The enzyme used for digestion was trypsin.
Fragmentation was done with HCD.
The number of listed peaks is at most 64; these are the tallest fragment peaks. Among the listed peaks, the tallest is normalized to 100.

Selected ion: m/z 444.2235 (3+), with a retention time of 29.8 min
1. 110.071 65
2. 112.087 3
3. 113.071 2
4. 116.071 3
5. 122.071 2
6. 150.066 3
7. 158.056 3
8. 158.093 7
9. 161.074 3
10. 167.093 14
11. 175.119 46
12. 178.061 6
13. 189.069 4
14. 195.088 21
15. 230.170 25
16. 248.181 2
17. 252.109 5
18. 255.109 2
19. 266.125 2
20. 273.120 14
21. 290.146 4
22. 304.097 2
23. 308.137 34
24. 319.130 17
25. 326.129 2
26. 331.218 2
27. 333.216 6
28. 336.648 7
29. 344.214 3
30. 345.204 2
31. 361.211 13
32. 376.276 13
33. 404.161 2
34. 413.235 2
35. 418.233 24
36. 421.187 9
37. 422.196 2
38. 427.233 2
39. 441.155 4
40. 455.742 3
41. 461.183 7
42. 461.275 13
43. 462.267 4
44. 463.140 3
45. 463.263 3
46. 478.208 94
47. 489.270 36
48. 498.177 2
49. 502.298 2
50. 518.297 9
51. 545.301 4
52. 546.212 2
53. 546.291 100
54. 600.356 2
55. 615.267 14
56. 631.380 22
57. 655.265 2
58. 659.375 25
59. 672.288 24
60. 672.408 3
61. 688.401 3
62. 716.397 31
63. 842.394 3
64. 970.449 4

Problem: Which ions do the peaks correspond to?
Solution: 110.071 (immonium H) | 112.087 (immonium R-NH3) | 158.093 (y(1)-NH3) | 161.074 (internal GM-CO) | 167.093 (internal GH-CO) | 175.119 (y(1)) | 189.069 (internal GM) | 195.088 (internal GH) | 230.170 (intact tag) | 252.109 (internal GHG) | 273.120 (y(2)-NH3) | 290.146 (y(2)) | 304.097 (internal GMD) | 308.137 (y(5)++) | 326.129 (internal HGM) | 333.216 (a(1)) | 336.648 (y(6)++) | 361.211 (b(1)) | 404.161 (y(3)-NH3) | 418.233 (b(2)) | 421.187 (y(3)) | 427.233 (b(7)++) | 441.155 (internal HGMD) | 455.742 (b(8)++) | 461.183 (y(4)-NH3) | 461.275 (a(3)) | 478.208 (y(4)) | 489.270 (b(3)) | 518.297 (a(4)) | 546.291 (b(4)) | 615.267 (y(5)) | 631.380 (a(5)) | 655.265 (y(6)-NH3) | 659.375 (b(5)) | 672.288 (y(6)) | 688.401 (a(6)) | 716.397 (b(6)) | 842.394 (y(8)) | 970.449 (y(10))

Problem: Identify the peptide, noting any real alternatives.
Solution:
  (tmt)-MGAGLGHGMDR (secure)

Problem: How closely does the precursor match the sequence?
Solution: The m/z calculates to 444.2234, so the error is +0.2 ppm.

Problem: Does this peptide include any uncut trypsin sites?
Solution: No site was missed.

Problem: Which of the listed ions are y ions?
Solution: y1, y2, y3, y4, y5, y6, y8 and y10.